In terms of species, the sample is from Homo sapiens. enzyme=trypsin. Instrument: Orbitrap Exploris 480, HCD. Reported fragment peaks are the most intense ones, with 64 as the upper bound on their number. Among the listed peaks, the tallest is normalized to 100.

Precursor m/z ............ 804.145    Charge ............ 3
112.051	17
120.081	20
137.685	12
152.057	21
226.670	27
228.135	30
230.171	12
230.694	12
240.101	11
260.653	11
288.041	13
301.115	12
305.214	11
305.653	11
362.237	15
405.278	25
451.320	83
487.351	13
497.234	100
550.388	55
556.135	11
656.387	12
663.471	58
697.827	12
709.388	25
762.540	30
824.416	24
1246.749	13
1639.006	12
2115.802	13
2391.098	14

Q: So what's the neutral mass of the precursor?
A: Using (m/z − 1.00728) × 3, the mass is 2409.413 Da.

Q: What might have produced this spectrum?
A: (+304.21)-GC(+31.99)IVDANLSVLNLVIVK(+304.21) [highly likely]

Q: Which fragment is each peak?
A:
  228.135 internal NL
  301.115 internal DAN
  305.214 whole tag
  362.237 b1
  451.320 y1
  497.234 b2
  550.388 y2
  663.471 y3
  709.388 b4
  762.540 y4
  824.416 b5

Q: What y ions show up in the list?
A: y1, y2, y3 and y4.

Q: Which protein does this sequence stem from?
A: Small ribosomal subunit protein eS6 (RPS6, P62753), residues 99 to 115.